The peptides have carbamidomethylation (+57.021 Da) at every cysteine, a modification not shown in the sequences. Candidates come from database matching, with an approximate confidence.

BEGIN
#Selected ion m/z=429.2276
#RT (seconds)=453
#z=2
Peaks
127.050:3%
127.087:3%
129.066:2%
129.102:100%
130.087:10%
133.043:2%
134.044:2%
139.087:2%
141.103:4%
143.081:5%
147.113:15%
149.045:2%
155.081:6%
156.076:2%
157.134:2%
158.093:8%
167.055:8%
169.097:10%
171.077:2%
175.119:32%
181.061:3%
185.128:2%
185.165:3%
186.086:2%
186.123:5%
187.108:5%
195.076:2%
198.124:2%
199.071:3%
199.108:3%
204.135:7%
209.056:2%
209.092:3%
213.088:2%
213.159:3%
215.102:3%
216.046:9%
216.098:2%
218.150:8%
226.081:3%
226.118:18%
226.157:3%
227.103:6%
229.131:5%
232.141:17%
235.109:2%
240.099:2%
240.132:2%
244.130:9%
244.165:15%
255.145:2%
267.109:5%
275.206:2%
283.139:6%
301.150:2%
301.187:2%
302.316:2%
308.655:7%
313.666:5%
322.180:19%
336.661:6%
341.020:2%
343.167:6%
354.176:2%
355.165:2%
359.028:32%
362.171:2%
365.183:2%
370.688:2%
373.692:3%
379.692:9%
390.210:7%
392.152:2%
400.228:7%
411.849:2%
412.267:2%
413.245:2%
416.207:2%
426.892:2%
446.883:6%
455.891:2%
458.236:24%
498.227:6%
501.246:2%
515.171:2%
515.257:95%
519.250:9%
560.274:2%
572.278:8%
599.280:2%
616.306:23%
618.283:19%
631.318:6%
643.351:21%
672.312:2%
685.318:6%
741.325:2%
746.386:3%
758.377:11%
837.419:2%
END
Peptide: VDKGPEGR, probability 99%
Elemental formula: C35H60N12O13
Calculated mass: 856.4403 Da
Error: +0.4 ppm
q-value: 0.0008
From protein: Smoothelin (Smtn, Q921U8)
Position in protein: 566-573
Species: Mus musculus
Order taken from the database: P5-E6
Annotation: y1 at 175.119, y2 at 232.141, y4 at 458.236, y5 at 515.257, y6 at 643.351, y6++ at 322.180, y7 at 758.377, y7++ at 379.692, b2 at 215.102, y1-NH3 at 158.093, y3-H2O at 343.167, y5-NH3 at 498.227, y7-H2O++ at 370.688, b5-H2O++ at 240.132, a2 at 187.108, int DKG at 301.150

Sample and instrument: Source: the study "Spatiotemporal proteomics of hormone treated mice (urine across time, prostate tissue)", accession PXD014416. The biological source of the sample is Mus musculus. Experimental condition: material: prostate; treatment: untreated; time: 8 weeks. The sample was digested using trypsin. Acquisition: HCD on Q Exactive.